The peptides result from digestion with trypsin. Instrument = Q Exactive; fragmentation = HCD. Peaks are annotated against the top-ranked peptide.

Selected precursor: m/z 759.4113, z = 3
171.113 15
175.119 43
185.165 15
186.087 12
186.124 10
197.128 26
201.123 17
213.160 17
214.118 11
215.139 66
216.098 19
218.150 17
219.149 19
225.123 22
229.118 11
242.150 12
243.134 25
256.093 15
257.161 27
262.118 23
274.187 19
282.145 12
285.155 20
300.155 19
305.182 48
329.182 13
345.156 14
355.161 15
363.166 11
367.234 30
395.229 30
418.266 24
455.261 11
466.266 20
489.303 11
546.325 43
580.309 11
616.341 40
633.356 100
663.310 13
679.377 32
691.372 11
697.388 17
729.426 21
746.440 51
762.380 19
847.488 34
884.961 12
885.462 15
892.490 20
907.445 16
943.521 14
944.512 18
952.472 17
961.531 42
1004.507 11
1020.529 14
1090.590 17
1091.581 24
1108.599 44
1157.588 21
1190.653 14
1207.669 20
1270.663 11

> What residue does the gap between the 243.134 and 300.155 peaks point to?
The spacing of 57.021 matches glycine (G), whose residue mass is 57.021.

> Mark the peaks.
y2 218.150; y3 305.182; y4 418.266; y5 489.303; y6 546.325; y7 633.356; y8 746.440; y9 847.488; y10 961.531; y11 1108.599; y12 1207.669; b2 243.134; b3 300.155; b7 697.388; y2-NH3 201.123; y10-H2O 943.521; y10-NH3 944.512; y11-H2O 1090.590; y11-NH3 1091.581; b2-H2O 225.123; b3-H2O 282.145; b4-H2O 395.229; b5-H2O 466.266; b6-H2O 580.309; b7-H2O 679.377; b10-H2O 952.472; a2 215.139; internal-IG 171.113; internal-AN 186.087; internal-NV-CO 186.124; internal-NV 214.118; internal-NT 216.098; internal-GLA 242.150; internal-FN 262.118; internal-ANV 285.155; internal-NTL 329.182; internal-FNT-H2O 345.156; internal-FNT 363.166

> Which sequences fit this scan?
EIGLANVGESVVFNTLSGALSAK
Reliability: firm

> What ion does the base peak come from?
m/z 633.356 represents y7, namely the last 7 residues (SGALSAK), charge 1+.

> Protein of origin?
Phenazine biosynthesis-like protein (VSAL_I1506, B6EL91), residues 82 to 104.

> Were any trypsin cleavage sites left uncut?
Missed sites: 0.